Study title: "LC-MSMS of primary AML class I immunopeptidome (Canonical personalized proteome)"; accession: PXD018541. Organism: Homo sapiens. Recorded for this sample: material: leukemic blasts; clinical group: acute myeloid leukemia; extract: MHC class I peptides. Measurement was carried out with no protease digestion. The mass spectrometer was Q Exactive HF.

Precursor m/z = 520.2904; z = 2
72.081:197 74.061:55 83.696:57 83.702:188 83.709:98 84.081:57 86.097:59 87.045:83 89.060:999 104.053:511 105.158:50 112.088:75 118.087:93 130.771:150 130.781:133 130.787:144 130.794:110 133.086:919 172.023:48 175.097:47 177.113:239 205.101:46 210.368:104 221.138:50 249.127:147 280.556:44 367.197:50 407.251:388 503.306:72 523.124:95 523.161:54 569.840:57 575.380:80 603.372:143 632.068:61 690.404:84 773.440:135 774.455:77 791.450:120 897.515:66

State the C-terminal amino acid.
Residue: valine (V).

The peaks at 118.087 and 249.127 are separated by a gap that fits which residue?
The peaks are 131.040 apart, matching methionine (M) with residue mass 131.040.

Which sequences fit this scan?
RIHPVSTMV, 99%

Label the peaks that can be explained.
Imm-V 72.081; Imm-T 74.061; Imm-L/I 86.097; Imm-M 104.053; Imm-R-NH3 112.088; y1+ 118.087; y2+ 249.127; b3+ 407.251; a5+ 575.380; b5+ 603.372; b6+ 690.404; b7-H2O+ 773.440; b7+ 791.450

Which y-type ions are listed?
y1 and y2.

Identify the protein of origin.
L-lactate dehydrogenase B chain (LDHB, P07195), residues 270 to 278.